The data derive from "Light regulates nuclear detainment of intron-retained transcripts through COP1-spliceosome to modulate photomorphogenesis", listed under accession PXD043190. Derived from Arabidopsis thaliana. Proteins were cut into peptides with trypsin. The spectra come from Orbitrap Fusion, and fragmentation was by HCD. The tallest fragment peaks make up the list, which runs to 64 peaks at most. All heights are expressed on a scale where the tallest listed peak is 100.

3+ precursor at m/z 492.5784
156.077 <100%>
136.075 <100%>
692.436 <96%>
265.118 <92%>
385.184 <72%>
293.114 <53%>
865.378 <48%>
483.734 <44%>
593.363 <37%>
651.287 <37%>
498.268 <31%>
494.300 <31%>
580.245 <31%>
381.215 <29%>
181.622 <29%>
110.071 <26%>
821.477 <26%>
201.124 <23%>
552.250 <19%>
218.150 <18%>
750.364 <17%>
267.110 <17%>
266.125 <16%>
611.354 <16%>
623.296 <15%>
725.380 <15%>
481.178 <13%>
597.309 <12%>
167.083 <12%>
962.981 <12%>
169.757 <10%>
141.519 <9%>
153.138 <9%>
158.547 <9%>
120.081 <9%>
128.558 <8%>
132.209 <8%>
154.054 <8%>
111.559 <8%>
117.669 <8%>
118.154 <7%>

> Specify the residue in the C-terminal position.
H = histidine.

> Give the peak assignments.
mz,ion
156.077,y1
385.184,y3
498.268,y4
611.354,y5
481.178,b5
580.245,b6
651.287,b7
750.364,b8
865.378,b9
266.125,y2-H2O
267.110,y2-NH3
552.250,a6
623.296,a7
110.071,imm. H

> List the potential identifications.
GGDNHVAVDLITQH 99%

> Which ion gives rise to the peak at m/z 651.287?
The ion observed at m/z 651.287 is b7. It represents the first 7 residues (GGDNHVA), charge 1+.

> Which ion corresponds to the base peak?
The identity of the m/z 156.077 peak is y1: the last residue (H), charge 1+.